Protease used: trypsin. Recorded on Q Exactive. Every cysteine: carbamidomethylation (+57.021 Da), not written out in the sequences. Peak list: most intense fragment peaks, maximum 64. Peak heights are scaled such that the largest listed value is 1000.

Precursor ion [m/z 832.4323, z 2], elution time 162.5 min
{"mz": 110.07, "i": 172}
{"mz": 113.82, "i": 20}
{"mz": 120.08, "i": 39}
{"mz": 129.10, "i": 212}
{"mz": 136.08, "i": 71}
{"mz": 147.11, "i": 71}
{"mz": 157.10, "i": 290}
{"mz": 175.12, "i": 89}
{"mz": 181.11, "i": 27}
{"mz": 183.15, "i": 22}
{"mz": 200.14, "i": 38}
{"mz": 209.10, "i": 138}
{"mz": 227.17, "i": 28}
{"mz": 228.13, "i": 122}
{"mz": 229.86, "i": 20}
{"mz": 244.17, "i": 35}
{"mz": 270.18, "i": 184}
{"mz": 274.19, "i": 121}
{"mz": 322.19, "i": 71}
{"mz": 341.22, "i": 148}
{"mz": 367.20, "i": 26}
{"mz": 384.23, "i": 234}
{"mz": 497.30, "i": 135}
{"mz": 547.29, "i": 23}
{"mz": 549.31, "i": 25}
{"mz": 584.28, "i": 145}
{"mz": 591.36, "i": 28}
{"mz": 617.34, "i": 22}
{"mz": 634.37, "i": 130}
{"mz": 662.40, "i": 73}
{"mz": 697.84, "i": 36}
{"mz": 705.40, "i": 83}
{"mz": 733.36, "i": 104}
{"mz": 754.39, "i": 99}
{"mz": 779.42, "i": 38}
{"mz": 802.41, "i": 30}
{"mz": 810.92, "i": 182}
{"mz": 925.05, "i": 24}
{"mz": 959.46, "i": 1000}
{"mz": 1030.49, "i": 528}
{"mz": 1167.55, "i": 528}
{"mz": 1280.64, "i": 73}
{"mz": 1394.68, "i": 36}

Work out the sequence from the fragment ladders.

For precursor m/z 832.4323 and charge 2+: neutral mass 1662.850 Da.

y series from the C-terminal end, starting value H2O + H+ (19.018):
y1 175.12: +156.10 = R
y2 274.19: +99.07 = V
y? 547.29: +273.10 = a gap consistent with C(+57.02) + L/I, or S + W
y? 733.36: +186.07 = W
y? 959.46: +226.10 = a gap consistent with E + P
y? 1030.49: +71.03 = A
y? 1167.55: +137.06 = H
y? 1280.64: +113.09 = L/I
y? 1394.68: +114.04 = N
Last y -> MH+ (whole peptide): 269.18 = a gap consistent with L/I + R

The b-ion series, read from the N-terminus, with a start of 1.007 (one proton):
b? 157.10: +156.09 = a gap consistent with R, or G + V
b? 270.18: +113.08 = L/I
b? 384.23: +114.05 = N
b? 497.30: +113.07 = L/I
b? 634.37: +137.07 = H
b? 705.40: +71.03 = A

From these steps alone: (156.09 Da)LNLHA(226.10 Da)W(273.10 Da)VR. Any L could be I.

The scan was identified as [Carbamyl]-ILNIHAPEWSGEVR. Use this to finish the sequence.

The gap of 156.09 is [Carbamyl]-I, calculated 156.090.
The gap of 226.10 is PE, calculated 226.095.
The gap of 273.10 is SGE, calculated 273.096.
Whole peptide: calculated 1662.848 Da, measured 1662.850.

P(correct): 90%
Peak annotations:
- y1, 175.12
- y2, 274.19
- y5, 547.29
- y6, 733.36
- y8, 959.46
- y9, 1030.49
- y10, 1167.55
- y10²⁺, 584.28
- y11, 1280.64
- y12, 1394.68
- y12²⁺, 697.84
- y13²⁺, 754.39
- b1, 157.10
- b2, 270.18
- b3, 384.23
- b4, 497.30
- b5, 634.37
- b6, 705.40
- b3-NH3, 367.20
- b5-NH3, 617.34
- a1, 129.10
- int HA-CO, 181.11
- int LN-CO, 200.14
- int HA, 209.10
- int LN, 228.13
- int IHA, 322.19
- int LNI, 341.22
- imm(H), 110.07